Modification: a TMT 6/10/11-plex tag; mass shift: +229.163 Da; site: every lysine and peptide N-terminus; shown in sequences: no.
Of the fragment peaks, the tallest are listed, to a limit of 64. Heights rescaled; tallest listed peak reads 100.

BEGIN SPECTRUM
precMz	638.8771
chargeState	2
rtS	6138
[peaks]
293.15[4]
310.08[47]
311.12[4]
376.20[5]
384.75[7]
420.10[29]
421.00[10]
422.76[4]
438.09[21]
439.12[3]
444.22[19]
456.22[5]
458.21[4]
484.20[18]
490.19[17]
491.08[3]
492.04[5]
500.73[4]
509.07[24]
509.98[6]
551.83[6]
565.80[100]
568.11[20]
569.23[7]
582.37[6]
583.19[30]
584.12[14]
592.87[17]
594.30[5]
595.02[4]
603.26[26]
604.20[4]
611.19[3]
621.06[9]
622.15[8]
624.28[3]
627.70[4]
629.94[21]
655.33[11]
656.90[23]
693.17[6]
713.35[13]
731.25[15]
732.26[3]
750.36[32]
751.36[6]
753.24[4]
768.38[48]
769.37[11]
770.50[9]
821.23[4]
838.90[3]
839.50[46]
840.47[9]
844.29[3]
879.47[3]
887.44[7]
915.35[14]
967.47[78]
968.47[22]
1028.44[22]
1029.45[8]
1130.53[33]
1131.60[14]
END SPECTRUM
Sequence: LLQALAQYQ [0.99]
Molecular formula: C56[13C]4H98N13[15N]O16
Mass error: +0.5 ppm
Matched intensity: 50%
Backbone bonds with an ion: 7 of 8
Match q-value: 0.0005
Protein match: Myb-binding protein 1A (MYBBP1A, Q9BQG0)
Taxon: Homo sapiens
Precursor neutral mass: 1275.740 Da
Residues whose order the peaks leave open: L1-L2
Interpreted peaks:
y2+ 310.08
y3+ 438.09
y4+ 509.07
y5+ 622.15
y6+ 693.17
y7+ 821.23
b2+ 456.22
b4+ 655.33
b5+ 768.38
b6+ 839.50
b7+ 967.47
b8+ 1130.53
y3-H2O+ 420.10
y4-NH3+ 492.04
b5-H2O+ 750.36
prec-H2O++ 629.94
y3+ isotope 439.12
y4+ isotope 509.98
b5+ isotope 769.37
b6+ isotope 840.47
b7+ isotope 968.47
b8+ isotope 1131.60

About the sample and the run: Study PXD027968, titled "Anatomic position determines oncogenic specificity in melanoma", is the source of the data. The material is from Homo sapiens. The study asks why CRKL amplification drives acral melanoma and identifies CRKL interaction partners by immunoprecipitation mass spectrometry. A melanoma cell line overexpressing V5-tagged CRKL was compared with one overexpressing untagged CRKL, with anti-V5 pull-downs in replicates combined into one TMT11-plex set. Sample conditions: strain: WM3918; material: melanoma cells; genotype: CRKL overexpression; extract: anti-V5 immunoprecipitation; multiplexed groups: V5-tagged CRKL bait (6 replicates) and untagged CRKL control (5 replicates). Protease for the digest: trypsin. The spectra come from Orbitrap Fusion Lumos, and fragmentation was by CID. Fragment masses are of low resolution, good to about 0.5 m/z.